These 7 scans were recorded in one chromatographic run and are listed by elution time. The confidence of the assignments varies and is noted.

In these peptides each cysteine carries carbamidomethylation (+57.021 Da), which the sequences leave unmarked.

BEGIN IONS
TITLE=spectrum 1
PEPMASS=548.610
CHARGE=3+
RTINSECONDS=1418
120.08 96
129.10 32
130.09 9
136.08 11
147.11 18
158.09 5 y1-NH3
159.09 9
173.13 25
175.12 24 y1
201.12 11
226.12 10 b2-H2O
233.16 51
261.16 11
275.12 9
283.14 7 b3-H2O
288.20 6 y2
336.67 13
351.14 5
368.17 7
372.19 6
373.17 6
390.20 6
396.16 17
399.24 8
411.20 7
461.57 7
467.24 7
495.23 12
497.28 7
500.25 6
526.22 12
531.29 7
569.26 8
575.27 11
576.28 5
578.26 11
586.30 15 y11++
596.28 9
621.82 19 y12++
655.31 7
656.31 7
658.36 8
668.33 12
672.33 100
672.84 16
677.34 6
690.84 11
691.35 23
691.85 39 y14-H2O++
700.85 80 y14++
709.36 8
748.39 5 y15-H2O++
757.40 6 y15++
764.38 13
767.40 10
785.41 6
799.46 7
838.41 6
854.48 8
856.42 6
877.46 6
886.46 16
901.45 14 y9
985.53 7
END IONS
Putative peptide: [Carbamyl]-SIGTANRPMGAGEALR (prob. 90%)
Monoisotopic mass: 1642.8209 Da
Source protein: Interleukin enhancer-binding factor 3 (ILF3, Q12906)
Position in protein: 258-273
Organism: Homo sapiens

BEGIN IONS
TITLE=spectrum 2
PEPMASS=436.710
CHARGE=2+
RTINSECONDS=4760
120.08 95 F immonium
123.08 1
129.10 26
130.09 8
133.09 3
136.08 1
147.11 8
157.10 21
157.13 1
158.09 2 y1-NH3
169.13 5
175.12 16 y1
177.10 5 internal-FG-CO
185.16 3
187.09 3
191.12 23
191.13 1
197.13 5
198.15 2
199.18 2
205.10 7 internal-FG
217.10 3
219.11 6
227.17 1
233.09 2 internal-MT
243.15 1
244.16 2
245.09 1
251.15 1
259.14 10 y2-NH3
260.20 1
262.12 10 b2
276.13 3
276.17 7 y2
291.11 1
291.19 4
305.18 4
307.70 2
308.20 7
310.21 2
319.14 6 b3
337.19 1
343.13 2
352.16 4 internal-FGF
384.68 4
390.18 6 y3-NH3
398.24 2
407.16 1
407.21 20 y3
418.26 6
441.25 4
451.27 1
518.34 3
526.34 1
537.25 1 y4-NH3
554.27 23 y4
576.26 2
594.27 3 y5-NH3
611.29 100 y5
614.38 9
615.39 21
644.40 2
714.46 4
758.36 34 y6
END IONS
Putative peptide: [Carbamyl]-AFGFMTR (prob. 90%)
Monoisotopic mass: 871.4011 Da
Source protein: Pterin-4-alpha-carbinolamine dehydratase (PCBD1, P61457)
Position in protein: 46-52
Organism: Homo sapiens

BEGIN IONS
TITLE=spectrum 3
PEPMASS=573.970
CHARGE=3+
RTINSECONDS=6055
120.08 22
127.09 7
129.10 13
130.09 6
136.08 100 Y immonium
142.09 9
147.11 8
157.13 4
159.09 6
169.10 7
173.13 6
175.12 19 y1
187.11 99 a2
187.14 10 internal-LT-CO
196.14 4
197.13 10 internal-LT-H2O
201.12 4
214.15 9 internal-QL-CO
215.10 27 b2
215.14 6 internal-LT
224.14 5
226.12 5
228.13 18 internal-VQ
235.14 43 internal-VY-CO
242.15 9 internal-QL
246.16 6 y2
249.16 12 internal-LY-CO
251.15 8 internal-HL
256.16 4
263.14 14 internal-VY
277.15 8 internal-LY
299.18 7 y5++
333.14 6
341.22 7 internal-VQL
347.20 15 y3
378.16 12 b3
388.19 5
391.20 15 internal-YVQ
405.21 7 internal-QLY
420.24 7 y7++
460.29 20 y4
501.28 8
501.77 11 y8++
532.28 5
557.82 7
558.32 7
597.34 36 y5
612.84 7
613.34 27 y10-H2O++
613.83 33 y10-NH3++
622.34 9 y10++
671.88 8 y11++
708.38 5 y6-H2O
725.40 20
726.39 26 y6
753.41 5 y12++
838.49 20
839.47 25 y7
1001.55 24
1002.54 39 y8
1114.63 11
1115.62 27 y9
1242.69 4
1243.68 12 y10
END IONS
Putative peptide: DVYVQLYLQ[Deamidated]HLTAR (prob. 75%); or DVYVQ[Deamidated]LYLQHLTAR (prob. 25%)
Source protein: Lamina-associated polypeptide 2, isoform alpha (TMPO, P42166)
Position in protein: 35-48
Organism: Homo sapiens

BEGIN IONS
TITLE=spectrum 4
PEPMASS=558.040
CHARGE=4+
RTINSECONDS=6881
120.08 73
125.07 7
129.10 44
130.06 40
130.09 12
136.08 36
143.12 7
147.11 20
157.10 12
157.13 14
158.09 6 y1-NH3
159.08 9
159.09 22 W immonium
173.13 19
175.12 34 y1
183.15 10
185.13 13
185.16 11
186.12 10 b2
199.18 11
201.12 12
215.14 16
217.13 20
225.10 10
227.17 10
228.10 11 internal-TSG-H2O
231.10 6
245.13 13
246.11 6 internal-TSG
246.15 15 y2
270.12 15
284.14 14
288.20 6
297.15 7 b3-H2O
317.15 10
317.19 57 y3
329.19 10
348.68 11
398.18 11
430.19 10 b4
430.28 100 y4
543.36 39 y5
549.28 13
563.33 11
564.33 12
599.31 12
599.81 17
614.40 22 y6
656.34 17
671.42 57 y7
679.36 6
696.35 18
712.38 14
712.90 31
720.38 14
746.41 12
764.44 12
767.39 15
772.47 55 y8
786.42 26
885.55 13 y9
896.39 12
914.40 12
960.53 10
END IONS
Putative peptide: GKEDPWN[Deamidated]SITSGALTGAILAAR (prob. 50%); or GKEDPWNSITSGALTGAILAAR at M+1 (prob. 45%)
Source protein: Mitochondrial import inner membrane translocase subunit Tim17-A (TIMM17A, Q99595)
Position in protein: 85-106
Organism: Homo sapiens

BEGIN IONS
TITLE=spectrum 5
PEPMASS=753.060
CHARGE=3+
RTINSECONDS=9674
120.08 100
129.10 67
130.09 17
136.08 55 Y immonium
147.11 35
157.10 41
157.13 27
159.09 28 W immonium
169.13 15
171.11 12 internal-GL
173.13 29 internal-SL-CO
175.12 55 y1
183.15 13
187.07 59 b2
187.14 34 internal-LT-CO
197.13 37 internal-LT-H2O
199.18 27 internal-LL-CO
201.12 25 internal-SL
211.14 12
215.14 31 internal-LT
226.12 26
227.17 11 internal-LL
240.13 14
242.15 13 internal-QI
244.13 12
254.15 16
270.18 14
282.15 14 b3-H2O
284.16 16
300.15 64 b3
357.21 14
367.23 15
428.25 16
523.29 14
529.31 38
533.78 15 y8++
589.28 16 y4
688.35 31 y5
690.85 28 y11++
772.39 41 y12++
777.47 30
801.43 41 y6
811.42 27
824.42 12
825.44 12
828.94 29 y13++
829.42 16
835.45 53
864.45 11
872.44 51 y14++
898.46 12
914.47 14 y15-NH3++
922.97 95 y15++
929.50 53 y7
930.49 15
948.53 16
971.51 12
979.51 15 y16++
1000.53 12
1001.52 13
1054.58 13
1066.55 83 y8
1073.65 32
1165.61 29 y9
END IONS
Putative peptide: EGLLTSLYSQVHQIVNNWR (prob. 99%)
Monoisotopic mass: 2256.1651 Da
Source protein: Mediator of RNA polymerase II transcription subunit 12 (MED12, Q93074)
Position in protein: 1497-1515
Organism: Homo sapiens

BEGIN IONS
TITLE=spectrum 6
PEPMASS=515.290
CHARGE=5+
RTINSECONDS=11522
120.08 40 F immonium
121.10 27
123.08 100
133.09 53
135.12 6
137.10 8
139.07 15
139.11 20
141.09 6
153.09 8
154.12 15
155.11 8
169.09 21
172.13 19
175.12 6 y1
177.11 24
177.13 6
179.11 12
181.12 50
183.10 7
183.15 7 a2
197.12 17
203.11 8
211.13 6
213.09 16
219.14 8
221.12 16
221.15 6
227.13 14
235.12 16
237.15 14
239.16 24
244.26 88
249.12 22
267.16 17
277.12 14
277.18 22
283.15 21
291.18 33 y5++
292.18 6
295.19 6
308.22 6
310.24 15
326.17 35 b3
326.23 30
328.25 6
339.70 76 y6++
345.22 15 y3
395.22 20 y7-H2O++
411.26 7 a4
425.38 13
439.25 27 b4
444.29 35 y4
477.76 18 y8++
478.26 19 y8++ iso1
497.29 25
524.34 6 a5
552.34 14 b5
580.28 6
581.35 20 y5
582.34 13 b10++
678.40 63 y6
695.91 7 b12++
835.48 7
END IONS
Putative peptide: LPDLIIFLHTLNN[Deamidated]IFEPHVAVR (prob. 75%); or LPDLIIFLHTLN[Deamidated]NIFEPHVAVR (prob. 20%)
Source protein: Small ribosomal subunit protein uS2m (MRPS2, Q9Y399)
Position in protein: 189-210
Organism: Homo sapiens

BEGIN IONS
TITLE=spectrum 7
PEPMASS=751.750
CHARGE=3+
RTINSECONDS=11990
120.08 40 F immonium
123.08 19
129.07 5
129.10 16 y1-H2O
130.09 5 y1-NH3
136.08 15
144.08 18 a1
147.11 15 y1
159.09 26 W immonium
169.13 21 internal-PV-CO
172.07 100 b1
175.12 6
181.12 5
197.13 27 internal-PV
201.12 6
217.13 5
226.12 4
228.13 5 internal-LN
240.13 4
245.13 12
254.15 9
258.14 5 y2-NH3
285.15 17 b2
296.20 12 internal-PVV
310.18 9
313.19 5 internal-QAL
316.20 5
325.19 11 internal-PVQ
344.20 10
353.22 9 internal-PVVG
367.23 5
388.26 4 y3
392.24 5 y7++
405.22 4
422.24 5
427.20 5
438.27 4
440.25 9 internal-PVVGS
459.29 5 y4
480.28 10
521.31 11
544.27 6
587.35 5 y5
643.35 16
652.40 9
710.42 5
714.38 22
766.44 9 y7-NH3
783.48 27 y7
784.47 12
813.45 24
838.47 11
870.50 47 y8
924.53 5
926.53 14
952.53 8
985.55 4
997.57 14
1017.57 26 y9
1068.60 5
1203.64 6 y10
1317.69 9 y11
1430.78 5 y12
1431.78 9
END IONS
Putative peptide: [Carbamyl]-QIPVVGSVLNWFSPVQALQK (prob. 99%)
Monoisotopic mass: 2252.2317 Da
Source protein: Pyridoxal-dependent decarboxylase domain-containing protein 1 (PDXDC1, Q6P996)
Position in protein: 640-659
Organism: Homo sapiens

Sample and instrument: Taxon: Homo sapiens. Experimental condition: run type: fraction series; strain: HEK293; material: cells; dose: 1 mg peptide; fraction: 04. Enzymatic digestion was performed using trypsin. Fragmented by HCD.